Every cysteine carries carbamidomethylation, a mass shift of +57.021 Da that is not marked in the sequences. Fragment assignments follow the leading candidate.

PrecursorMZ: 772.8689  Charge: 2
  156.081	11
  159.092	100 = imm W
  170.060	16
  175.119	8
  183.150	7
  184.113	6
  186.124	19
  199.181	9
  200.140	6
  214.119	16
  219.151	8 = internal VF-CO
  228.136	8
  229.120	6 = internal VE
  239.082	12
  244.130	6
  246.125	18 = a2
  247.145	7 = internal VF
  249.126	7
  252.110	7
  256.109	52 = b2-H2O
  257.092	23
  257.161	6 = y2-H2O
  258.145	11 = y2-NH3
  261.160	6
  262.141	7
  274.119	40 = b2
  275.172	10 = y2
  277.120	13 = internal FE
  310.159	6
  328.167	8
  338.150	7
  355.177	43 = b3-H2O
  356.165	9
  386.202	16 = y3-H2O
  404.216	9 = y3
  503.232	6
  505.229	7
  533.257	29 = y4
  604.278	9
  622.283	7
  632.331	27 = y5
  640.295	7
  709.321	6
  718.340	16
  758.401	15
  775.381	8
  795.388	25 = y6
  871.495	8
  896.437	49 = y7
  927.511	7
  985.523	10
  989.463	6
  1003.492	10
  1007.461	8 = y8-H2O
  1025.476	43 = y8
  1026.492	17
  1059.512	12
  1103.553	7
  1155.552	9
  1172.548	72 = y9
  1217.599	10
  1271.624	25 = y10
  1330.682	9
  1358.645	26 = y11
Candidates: {"WSVFETYVEEQK": "almost certain"}
Theoretical neutral mass: 1543.7195 Da
Error: +2.4 ppm
Matched intensity: 62%
Cleavages seen: 10 of 11
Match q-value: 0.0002
Neutral mass: 1543.723 Da
Stretches of unproven order: Q11-K12

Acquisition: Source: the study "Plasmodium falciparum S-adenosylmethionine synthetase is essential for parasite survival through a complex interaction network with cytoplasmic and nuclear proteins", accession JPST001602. Sample conditions: organism: Plasmodium falciparum; strain: NF54; extract: streptavidin pull-down of biotinylated proteins; method: nanoLC-MS/MS Orbitrap Exploris 480 DDA positive mode. For digestion, trypsin was used. Fragmentation = HCD.